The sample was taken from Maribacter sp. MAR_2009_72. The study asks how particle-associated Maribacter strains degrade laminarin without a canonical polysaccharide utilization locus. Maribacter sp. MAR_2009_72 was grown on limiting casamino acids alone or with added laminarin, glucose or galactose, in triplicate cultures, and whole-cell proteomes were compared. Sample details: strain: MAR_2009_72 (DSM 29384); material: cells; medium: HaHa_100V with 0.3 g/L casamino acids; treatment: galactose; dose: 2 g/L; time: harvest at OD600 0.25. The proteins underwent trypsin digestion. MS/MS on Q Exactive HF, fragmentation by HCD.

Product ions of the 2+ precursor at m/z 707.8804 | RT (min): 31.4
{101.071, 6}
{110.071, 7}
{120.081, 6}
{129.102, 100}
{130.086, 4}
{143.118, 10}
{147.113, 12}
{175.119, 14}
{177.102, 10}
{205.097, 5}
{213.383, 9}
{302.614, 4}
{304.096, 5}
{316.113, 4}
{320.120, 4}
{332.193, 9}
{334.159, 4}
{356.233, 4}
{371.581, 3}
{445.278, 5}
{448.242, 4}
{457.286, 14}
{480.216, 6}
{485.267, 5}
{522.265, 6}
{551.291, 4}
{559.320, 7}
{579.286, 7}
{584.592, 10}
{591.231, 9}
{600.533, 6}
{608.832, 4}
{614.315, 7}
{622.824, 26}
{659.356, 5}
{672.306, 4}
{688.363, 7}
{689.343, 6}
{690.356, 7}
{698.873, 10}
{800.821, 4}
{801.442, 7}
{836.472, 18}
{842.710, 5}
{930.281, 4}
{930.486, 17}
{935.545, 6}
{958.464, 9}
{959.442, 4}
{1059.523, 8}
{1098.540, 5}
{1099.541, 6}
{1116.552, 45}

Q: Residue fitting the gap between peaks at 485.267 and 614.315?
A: Peak-to-peak difference 129.048; matches glutamate (E), residue mass 129.043.

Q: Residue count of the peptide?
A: 13 amino acid residues.

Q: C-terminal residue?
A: Lysine, symbol K.

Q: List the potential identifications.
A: {"GLKGEEIENLGQK": "99%"}

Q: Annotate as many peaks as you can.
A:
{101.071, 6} immonium Q
{110.071, 7} ?
{120.081, 6} ?
{129.102, 100} y1-H2O
{130.086, 4} y1-NH3
{143.118, 10} a2
{147.113, 12} y1
{175.119, 14} ?
{177.102, 10} ?
{205.097, 5} ?
{213.383, 9} ?
{302.614, 4} ?
{304.096, 5} ?
{316.113, 4} int. GEE
{320.120, 4} ?
{332.193, 9} y3
{334.159, 4} ?
{356.233, 4} b4
{371.581, 3} ?
{445.278, 5} y4
{448.242, 4} ?
{457.286, 14} ?
{480.216, 6} ?
{485.267, 5} b5
{522.265, 6} ?
{551.291, 4} ?
{559.320, 7} y5
{579.286, 7} ?
{584.592, 10} ?
{591.231, 9} ?
{600.533, 6} ?
{608.832, 4} ?
{614.315, 7} b6
{622.824, 26} y11++
{659.356, 5} ?
{672.306, 4} ?
{688.363, 7} y6
{689.343, 6} ?
{690.356, 7} ?
{698.873, 10} precursor-H2O++
{800.821, 4} ?
{801.442, 7} y7
{836.472, 18} ?
{842.710, 5} ?
{930.281, 4} ?
{930.486, 17} y8
{935.545, 6} ?
{958.464, 9} ?
{959.442, 4} ?
{1059.523, 8} y9
{1098.540, 5} y10-H2O
{1099.541, 6} y10-NH3
{1116.552, 45} y10

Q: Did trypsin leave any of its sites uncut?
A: Missed sites: 1, after K3.